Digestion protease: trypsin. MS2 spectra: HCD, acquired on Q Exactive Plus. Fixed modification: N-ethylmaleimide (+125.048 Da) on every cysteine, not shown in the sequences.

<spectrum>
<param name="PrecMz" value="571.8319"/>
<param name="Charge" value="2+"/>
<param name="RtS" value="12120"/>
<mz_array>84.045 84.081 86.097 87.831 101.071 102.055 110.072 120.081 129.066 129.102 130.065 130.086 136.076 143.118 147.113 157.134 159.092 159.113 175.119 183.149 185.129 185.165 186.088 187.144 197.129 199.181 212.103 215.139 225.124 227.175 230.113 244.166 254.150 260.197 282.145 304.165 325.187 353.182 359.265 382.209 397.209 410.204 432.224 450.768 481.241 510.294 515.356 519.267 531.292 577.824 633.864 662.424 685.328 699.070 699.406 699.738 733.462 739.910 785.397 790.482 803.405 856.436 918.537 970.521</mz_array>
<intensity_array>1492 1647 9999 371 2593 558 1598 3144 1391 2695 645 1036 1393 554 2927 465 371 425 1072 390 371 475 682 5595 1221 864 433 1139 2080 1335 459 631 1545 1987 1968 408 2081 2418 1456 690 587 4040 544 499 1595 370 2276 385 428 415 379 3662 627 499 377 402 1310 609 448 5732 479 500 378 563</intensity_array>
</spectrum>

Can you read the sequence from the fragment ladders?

With m/z 571.8319 and charge 2+, the precursor has a neutral mass of 1141.649 Da.

y-ion series, C-terminus onward, starting at 19.018 (water plus a proton):
y1 147.113: +128.095 = K
y2 260.197: +113.084 = L/I
y3 359.265: +99.068 = V
y 515.356: +156.091 = a gap, perhaps R, or G + V
y 662.424: +147.068 = F
y 733.462: +71.038 = A
y 790.482: +57.020 = G
y 918.537: +128.055 = a gap, perhaps Q, or A + G
Mass difference, last y ion to MH+: 224.12 = a gap that this step does not resolve

b series | from N-terminus | start H+ (1.007):
b 225.124: +224.117 = a gap that this step does not resolve
b 282.145: +57.021 = G
b 353.182: +71.037 = A
b 410.204: +57.022 = G
b 481.241: +71.037 = A
b 685.328: +204.087 = a gap, perhaps F + G

Joining the ladders at b 685.328 and y 515.356: 57.02 = G
Joining the ladders at b 685.328 and y 359.265: 99.07 = V

From these steps alone: {224.117}GAGAFGVVLK. L = Leu or Ile.

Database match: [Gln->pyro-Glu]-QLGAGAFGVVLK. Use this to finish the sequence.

- [Gln->pyro-Glu]-QL: calculated 224.116, observed 224.117
Its calculated mass is 1141.650 Da, and the precursor gives 1141.649.

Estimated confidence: 0.99
Identified fragments:
m/z 86.097: Imm-L/I
m/z 790.482: y8
m/z 410.204: b5
m/z 662.424: y6
m/z 120.081: Imm-F
m/z 147.113: y1
m/z 129.102: y1-H2O
m/z 101.071: Imm-Q
m/z 353.182: b4
m/z 515.356: y5
m/z 325.187: a4
m/z 225.124: b2
m/z 260.197: y2
m/z 282.145: b3
m/z 84.081: Imm-K-NH3
m/z 481.241: b6
m/z 254.150: a3
m/z 84.045: a1
m/z 359.265: y3
m/z 129.066: internal-GA
m/z 733.462: y7
m/z 197.129: a2
m/z 130.086: y1-NH3
m/z 382.209: a5
m/z 186.088: internal-GAG
m/z 685.328: b8
m/z 304.165: internal-FGV
m/z 918.537: y10